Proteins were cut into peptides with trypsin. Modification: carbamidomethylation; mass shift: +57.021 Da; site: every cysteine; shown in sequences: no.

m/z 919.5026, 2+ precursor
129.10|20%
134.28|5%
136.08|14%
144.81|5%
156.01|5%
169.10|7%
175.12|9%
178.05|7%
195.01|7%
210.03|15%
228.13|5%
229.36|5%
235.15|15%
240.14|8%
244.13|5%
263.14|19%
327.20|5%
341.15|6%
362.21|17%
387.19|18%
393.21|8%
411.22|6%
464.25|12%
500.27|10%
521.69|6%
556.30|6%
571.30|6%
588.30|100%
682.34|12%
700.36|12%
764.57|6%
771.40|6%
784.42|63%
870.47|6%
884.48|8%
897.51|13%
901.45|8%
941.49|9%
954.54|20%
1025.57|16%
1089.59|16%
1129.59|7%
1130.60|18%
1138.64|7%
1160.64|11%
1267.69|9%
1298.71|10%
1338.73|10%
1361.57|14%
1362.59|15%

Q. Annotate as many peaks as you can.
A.
* 129.10 = y1-H2O
* 240.14 = b3-H2O
* 341.15 = int. PEN
* 362.21 = y3
* 387.19 = b4
* 500.27 = b5
* 588.30 = y5
* 682.34 = b7-H2O
* 700.36 = b7
* 784.42 = y7
* 884.48 = b9
* 897.51 = y8
* 941.49 = b10
* 954.54 = y9
* 1025.57 = y10
* 1138.64 = y11
* 1267.69 = y12
* 1338.73 = y13

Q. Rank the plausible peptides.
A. SAVEIAELAGIPVPENTK
P(correct): 99%

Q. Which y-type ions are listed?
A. y3, y5, y7, y8, y9, y10, y11, y12 and y13.